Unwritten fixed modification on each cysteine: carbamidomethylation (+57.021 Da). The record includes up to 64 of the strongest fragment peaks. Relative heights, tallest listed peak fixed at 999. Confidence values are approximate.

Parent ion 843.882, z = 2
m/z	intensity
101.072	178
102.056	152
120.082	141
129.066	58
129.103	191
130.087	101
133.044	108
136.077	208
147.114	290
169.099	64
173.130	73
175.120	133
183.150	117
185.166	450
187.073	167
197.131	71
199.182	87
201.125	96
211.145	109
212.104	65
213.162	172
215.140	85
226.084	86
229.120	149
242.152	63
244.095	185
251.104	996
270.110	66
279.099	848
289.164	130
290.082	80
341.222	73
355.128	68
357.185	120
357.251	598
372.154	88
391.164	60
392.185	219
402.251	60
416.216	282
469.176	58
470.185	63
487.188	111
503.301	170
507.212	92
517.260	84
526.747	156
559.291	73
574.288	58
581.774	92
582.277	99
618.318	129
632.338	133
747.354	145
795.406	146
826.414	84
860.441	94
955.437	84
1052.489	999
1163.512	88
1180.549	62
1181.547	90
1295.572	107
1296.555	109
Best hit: DYLDQPCYETINR
Conf.: firm
PTMs: only the fixed ones
Formula: C72H107N19O26S
Calculated mass: 1685.7355 Da
Species: Homo sapiens
Measured neutral mass: 1685.749 Da
Fragment assignments: [(101.072, "immonium Q"), (102.056, "immonium E"), (133.044, "immonium C(cam)"), (136.077, "immonium Y"), (175.120, "y1"), (197.131, "internal TI-H2O"), (201.125, "internal LD-CO"), (215.140, "internal TI"), (229.120, "internal LD"), (244.095, "internal DQ"), (251.104, "a2"), (279.099, "b2"), (289.164, "y2"), (392.185, "b3"), (402.251, "y3"), (503.301, "y4"), (507.212, "b4"), (526.747, "y8 2+"), (581.774, "y9-H2O 2+"), (582.277, "y9-H2O 2+ isotope"), (632.338, "y5"), (795.406, "y6"), (955.437, "y7"), (1052.489, "y8"), (1163.512, "y9-NH3"), (1180.549, "y9"), (1181.547, "y9 isotope"), (1295.572, "y10")]

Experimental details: The sample analysed here came from Homo sapiens. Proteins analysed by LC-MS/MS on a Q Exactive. Conditions of this sample: method: Q Exactive, LC-MS/MS. Ion dissociation was performed by HCD.